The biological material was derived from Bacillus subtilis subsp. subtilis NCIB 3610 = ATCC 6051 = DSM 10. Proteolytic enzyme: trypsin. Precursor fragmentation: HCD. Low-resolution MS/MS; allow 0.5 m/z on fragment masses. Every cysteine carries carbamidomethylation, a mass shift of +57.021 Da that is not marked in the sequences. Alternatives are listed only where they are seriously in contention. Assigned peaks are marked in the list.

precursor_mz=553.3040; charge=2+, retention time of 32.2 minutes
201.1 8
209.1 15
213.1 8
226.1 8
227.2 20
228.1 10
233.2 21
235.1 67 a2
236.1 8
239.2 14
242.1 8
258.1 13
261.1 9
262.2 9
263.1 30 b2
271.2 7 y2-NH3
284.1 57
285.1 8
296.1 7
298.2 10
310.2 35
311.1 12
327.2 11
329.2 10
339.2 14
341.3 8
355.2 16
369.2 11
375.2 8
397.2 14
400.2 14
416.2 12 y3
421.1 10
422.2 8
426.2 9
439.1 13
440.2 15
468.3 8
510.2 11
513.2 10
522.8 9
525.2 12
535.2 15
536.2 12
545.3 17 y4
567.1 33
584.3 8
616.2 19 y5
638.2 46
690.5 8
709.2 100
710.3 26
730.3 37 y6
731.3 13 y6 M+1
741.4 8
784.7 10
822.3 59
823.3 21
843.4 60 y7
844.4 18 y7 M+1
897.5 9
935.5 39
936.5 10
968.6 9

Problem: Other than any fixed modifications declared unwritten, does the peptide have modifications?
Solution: No.

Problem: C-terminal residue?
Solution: Arginine, symbol R.

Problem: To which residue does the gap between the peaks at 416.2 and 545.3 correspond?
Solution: Observed difference: 129.1. Matching residue: glutamate (E). Residue mass: 129.0.

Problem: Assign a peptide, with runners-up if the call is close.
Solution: YVLNAEQIR
Certainty: firm
Not ruled out: none found

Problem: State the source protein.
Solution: Glycine--tRNA ligase beta subunit (glyS, P54381), residues 525 to 533.